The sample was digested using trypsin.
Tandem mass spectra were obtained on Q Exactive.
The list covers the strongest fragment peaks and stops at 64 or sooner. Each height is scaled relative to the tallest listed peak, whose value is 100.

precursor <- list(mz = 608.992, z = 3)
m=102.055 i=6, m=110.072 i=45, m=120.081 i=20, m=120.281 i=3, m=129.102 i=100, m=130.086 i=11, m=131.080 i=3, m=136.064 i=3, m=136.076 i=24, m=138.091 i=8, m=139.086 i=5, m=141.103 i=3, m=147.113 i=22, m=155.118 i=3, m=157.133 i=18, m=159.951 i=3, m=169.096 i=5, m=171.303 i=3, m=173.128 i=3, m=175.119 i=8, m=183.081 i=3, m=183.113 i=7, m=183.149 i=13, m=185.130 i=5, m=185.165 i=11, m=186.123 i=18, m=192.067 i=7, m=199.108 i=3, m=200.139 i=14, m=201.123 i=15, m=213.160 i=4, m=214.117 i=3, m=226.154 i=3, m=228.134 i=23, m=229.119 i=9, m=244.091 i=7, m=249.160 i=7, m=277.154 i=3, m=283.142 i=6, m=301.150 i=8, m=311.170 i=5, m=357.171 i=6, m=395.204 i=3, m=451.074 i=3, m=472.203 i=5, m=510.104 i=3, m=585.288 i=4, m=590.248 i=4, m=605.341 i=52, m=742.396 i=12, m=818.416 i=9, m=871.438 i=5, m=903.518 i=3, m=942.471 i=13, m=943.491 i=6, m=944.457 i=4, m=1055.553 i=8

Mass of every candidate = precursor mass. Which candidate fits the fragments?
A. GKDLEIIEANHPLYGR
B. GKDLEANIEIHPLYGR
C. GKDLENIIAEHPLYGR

C; GKDLENIIAEHPLYGR.

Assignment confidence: 99%
Labelled peaks: 175.119 = y1+, 395.204 = y3+, 605.341 = y5+, 742.396 = y6+, 871.438 = y7+, 942.471 = y8+, 1055.553 = y9+, 186.123 = b2+, 301.150 = b3+, 169.096 = b2-NH3+, 283.142 = b3-H2O+, 199.108 = b4-NH3++, 472.203 = internal DLEN, 102.055 = immonium E, 110.072 = immonium H, 136.076 = immonium Y